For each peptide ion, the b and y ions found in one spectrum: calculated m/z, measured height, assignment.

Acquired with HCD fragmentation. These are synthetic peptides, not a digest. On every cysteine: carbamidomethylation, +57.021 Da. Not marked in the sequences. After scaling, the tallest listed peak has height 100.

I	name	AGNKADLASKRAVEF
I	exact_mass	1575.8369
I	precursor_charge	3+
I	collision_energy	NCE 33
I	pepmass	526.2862
m/z              INTENSITY [%]    assignment
129.066          24               b2
166.086          100              y1
243.109          20               b3
279.138          12               b6++
295.129          8                y2
335.680          12               b7++
371.204          20               b4
414.714          4                b9++
418.735          20               y7++
442.241          16               b5
454.253          24               y8++
510.795          56               y9++
557.268          92               b6
568.309          20               y10++
603.828          52               y11++
621.336          24               y5
641.865          40               b13++
667.875          44               y12++
670.352          48               b7
706.386          76               b14++
724.896          16               y13++
741.389          20               b8
749.430          16               y6
753.407          28               y14++
836.462          64               y7
907.500          24               y8
1135.611         8                y10

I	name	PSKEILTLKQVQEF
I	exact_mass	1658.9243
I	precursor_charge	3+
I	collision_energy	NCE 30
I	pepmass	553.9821
m/z              INTENSITY [%]    assignment
157.097          3                b3++
166.086          100              y1
185.092          5                b2
278.160          2                b5++
295.129          5                y2
313.187          6                b3
334.703          4                b6++
385.226          1                b7++
423.187          1                y3
442.230          9                b4
505.816          2                b9++
555.314          11               b5
569.845          11               b10++
619.379          13               b11++
668.398          11               b6
683.409          16               b12++
747.930          14               b13++
769.445          6                b7
778.409          4                y6
882.529          5                b8
891.493          2                y7
992.541          2                y8

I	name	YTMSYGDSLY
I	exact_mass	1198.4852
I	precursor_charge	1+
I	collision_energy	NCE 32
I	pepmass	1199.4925
m/z              INTENSITY [%]    assignment
182.081          9                y1
265.118          100              b2
295.165          11               y2
382.197          2                y3
396.159          25               b3
483.191          35               b4
646.254          4                b5
717.309          4                y6
818.303          5                b7
905.335          5                b8

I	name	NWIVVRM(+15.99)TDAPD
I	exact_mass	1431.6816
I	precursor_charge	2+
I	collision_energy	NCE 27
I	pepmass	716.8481
m/z              INTENSITY [%]    assignment
134.045          2                y1
231.098          100              y2
301.130          32               b2
302.135          11               y3
414.214          21               b3
513.282          5                b4
566.787          3                y10++
612.350          3                b5
821.346          8                y7
920.414          14               y8
1016.535         4                b8
1019.483         26               y9
1131.562         18               b9
1132.567         27               y10
1202.599         56               b10

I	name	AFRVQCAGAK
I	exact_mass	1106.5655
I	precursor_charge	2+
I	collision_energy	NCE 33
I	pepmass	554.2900
m/z              INTENSITY [%]    assignment
147.113          100              y1
218.150          42               y2
219.113          10               b2
275.171          44               y3
301.674          2                b5++
346.208          19               y4
375.214          22               b3
381.689          13               b6++
417.208          8                b7++
445.237          5                y8++
445.719          19               b8++
474.282          8                b4
481.237          3                b9++
506.239          21               y5
518.771          6                y9++
602.341          30               b5
634.298          13               y6
733.366          24               y7
762.372          20               b6
833.409          31               b7
889.467          5                y8
890.430          77               b8
961.467          88               b9

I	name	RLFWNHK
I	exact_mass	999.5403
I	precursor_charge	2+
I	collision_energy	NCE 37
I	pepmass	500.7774
m/z              INTENSITY [%]    assignment
147.113          51               y1
270.192          4                b2
284.172          20               y2
417.261          14               b3
427.725          6                b6++
603.340          21               b4
717.383          100              b5
854.442          12               b6